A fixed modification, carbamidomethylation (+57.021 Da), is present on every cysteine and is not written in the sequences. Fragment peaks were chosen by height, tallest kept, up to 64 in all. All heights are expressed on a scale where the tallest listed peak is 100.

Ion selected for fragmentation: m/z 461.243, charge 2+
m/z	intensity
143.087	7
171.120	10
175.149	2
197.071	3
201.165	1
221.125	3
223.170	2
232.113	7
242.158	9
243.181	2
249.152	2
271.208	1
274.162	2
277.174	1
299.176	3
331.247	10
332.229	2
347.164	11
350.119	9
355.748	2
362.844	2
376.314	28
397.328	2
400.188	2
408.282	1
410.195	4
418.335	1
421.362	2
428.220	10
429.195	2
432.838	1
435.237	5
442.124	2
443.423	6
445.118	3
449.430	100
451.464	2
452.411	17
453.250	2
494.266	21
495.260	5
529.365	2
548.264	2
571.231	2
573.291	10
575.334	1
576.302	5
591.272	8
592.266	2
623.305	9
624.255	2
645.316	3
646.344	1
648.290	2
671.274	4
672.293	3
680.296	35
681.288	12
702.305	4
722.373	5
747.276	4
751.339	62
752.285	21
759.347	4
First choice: GLAGEYGVR (good)
Mods: none
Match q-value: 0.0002
Source protein: Protein disulfide-isomerase (KP509_01G011100, A0A8T2VI33)
Location: 99-107
Measured neutral mass: 920.471 Da
Order not fixed by the main ion series: G1-L2, V8-R9
Annotation: 242.158 b3; 299.176 b4; 410.195 b5-H2O; 428.220 b5; 494.266 y4; 591.272 b6; 592.266 b6 isotope; 623.305 y5; 648.290 b7; 751.339 y7

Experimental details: The sample derives from Ceratopteris richardii. The protease here was trypsin. Spectrometer: Orbitrap Fusion.